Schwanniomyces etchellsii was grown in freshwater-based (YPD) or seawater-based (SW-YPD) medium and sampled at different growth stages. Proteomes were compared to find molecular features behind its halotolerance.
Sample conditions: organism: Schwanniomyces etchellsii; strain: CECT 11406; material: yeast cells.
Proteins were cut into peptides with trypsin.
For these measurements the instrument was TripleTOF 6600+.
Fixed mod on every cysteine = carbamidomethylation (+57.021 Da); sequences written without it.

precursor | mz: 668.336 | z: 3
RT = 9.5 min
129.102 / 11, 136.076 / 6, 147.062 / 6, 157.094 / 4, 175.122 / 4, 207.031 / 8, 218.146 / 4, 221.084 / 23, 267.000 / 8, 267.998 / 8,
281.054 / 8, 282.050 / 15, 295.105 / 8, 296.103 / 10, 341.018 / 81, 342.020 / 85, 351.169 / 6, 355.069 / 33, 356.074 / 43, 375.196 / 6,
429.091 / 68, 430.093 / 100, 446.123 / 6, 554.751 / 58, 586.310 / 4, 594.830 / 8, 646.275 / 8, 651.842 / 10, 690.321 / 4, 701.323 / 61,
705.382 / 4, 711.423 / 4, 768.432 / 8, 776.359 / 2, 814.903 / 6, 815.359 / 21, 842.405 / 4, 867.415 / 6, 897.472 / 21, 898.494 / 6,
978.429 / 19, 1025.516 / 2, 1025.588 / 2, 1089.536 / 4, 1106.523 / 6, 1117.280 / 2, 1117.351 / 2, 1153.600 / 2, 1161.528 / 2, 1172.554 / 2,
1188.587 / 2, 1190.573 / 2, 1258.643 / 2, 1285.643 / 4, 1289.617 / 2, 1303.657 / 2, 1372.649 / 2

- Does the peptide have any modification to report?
  No, none.

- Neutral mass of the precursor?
  The calculation (m/z − 1.00728) × 3 returns 2001.986 Da.

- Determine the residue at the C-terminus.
  R (arginine).

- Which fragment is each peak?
  175.122: y_1 +R
375.196: y_3 +AE
701.323: y_6 +PND
351.169: y_6^2+
815.359: y_7 +N
978.429: y_8 +Y
1106.523: y_9 +K
867.415: y_15^2+
711.423: b_6
768.432: b_7 +G
897.472: b_8 +E
1025.588: b_9 +K
594.830: b_10^2+ +Y
651.842: b_11^2+ +N
814.903: b_14^2+ +PND
586.310: b_10-17^2+
1285.643: b_11-17
136.076: immonium Y

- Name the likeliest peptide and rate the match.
  IRQEALGEKYNPNDAER
Confidence: confident

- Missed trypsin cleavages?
  missed=2; after R2 and K9.

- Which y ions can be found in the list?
  y1, y3, y6, y7, y8, y9 and y15.